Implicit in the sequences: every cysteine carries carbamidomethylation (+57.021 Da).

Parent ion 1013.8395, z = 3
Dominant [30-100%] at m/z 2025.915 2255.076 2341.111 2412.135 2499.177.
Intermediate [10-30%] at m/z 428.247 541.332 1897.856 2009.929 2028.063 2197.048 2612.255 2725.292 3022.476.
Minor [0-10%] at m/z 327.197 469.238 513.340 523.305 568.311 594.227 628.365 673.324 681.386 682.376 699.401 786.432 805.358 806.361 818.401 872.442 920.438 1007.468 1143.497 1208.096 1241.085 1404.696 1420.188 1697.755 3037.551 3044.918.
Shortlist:
- TVLNLSASGSVISLSGSNPMHDASMWHLK (highly likely)
PTMs: none
Molecular formula: C131H211N37O42S2
Error: +0.4 ppm
Explained intensity: 59%
Precursor neutral mass: 3038.497 Da
What each peak is: y24 = 2499.177 | y23 = 2412.135 | y22 = 2341.111 | y25 = 2612.255 | b5 = 541.332 | b4 = 428.247 | y17 = 1897.856 | y20 = 2197.048 | b6 = 628.365 | y7 = 872.442 | y15 = 1697.755 | b7 = 699.401 | y24-18^2 = 1241.085 | b7-17 = 682.376 | a5 = 513.340 | b7-18 = 681.386 | y27^2 = 1420.188 | b8 = 786.432

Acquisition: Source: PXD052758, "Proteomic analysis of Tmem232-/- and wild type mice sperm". The biological source of the sample is Mus musculus. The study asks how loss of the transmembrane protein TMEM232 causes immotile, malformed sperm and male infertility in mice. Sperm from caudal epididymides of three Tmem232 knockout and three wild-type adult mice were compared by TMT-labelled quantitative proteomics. Sample details: material: sperm from caudal epididymis; time: 8 weeks old; multiplexed genotypes: Tmem232 knockout and wild type. Digestion was done with trypsin. Instrument used: timsTOF Pro. Fragment m/z values are singly charged equivalents where a charge could be assigned, and as recorded otherwise.